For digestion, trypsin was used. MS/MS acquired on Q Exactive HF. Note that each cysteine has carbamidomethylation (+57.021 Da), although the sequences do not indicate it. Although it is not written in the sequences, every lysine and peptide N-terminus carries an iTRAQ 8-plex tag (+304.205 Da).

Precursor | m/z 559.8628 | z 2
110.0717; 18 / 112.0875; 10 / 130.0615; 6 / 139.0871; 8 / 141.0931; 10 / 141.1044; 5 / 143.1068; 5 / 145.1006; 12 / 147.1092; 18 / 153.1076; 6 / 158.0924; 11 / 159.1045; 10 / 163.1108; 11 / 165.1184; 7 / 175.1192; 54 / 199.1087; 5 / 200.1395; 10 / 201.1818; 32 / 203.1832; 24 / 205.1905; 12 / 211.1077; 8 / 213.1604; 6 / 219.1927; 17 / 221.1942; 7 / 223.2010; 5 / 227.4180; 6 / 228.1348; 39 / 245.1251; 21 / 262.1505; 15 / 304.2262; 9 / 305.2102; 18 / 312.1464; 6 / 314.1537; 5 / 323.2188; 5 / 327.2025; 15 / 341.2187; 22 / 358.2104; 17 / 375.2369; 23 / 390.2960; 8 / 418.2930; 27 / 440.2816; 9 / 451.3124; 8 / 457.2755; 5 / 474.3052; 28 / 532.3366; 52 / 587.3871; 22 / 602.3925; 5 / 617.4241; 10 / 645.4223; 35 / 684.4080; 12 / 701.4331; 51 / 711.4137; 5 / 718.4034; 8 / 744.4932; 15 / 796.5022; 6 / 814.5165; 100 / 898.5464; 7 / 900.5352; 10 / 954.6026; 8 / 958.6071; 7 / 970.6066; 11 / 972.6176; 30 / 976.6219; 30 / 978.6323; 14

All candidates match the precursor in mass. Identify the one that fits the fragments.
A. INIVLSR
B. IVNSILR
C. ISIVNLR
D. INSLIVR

Selected: A, INIVLSR.

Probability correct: 0.99
Fragment matches: 112.0875: Imm-R-NH3 | 158.0924: y_1-NH3 | 175.1192: y_1 | 245.1251: y_2-NH3 | 262.1505: y_2 | 305.2102: intact tag | 327.2025: NIV internal | 358.2104: y_3-NH3 | 375.2369: y_3 | 390.2960: a_1 | 418.2930: b_1 | 457.2755: y_4-NH3 | 474.3052: y_4 | 532.3366: b_2 | 587.3871: y_5 | 617.4241: a_3 | 645.4223: b_3 | 684.4080: y_6-NH3 | 701.4331: y_6 | 744.4932: b_4